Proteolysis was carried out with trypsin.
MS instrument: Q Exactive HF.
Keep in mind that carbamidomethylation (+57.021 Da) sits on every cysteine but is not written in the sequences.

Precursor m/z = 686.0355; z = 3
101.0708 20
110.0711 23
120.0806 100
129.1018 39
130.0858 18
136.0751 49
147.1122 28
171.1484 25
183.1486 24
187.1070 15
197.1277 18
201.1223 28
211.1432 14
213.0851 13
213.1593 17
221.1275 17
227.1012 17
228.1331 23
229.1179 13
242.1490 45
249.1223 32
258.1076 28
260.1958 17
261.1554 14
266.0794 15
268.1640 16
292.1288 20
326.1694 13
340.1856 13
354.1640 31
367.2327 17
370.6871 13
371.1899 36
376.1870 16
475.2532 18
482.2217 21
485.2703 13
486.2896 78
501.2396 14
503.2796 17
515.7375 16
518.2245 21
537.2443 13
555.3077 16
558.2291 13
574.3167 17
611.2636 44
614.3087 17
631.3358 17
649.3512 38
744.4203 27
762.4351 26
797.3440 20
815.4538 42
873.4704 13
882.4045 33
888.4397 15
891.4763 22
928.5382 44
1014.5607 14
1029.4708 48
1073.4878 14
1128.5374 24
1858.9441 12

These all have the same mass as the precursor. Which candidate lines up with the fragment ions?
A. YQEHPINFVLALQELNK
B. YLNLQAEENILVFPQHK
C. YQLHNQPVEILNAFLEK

A. Matching the b and y ions to the spectrum gives 12 for A, 1 for B and 2 for C.

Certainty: near certain
Peak labels: 101.0708 = imm Q, 110.0711 = imm H, 120.0806 = imm F, 129.1018 = y1-18, 130.0858 = y1-17, 136.0751 = imm Y, 147.1122 = y1, 261.1554 = y2, 292.1288 = b2, 371.1899 = internal-LQE, 485.2703 = y4-18, 503.2796 = y4, 558.2291 = b4, 614.3087 = y5-17, 631.3358 = y5, 744.4203 = y6, 815.4538 = y7, 882.4045 = b7, 928.5382 = y8, 1029.4708 = b8, 1128.5374 = b9